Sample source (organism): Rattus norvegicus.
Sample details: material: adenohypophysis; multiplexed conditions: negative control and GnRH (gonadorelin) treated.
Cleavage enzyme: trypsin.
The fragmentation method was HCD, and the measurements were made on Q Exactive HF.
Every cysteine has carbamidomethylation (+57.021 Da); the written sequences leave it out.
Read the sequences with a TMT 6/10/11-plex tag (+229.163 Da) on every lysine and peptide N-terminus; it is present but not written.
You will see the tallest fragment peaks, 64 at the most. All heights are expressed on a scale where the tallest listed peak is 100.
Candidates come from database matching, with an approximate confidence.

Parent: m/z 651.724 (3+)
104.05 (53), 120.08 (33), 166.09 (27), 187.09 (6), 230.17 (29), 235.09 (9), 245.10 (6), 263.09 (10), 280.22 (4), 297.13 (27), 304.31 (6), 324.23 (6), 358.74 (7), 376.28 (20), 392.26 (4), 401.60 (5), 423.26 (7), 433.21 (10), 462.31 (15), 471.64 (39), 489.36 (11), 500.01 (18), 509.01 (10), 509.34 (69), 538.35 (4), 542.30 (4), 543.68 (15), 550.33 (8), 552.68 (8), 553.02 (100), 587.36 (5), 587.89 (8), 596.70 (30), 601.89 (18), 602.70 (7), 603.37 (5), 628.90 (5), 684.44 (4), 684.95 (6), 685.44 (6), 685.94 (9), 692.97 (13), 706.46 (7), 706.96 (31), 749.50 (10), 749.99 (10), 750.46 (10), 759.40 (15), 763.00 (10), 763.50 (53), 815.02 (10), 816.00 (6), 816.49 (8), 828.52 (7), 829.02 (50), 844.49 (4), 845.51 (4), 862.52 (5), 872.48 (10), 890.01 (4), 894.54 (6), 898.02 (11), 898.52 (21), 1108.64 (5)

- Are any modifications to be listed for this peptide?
  Modifications to report: none.

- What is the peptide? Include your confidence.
  KEEKPLLMMF (prob. 99%)

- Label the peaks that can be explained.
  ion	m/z
immonium M	104.05
immonium F	120.08
y1	166.09
tag ion	230.17
y2	297.13
PLL internal	324.23
b2(2+)	358.74
b3(2+)	423.26
b4(2+)	601.89
b6(2+)	706.96
b7(2+)	763.50
b8(2+)	829.02
b3	845.51
b9(2+)	894.54
y7	1108.64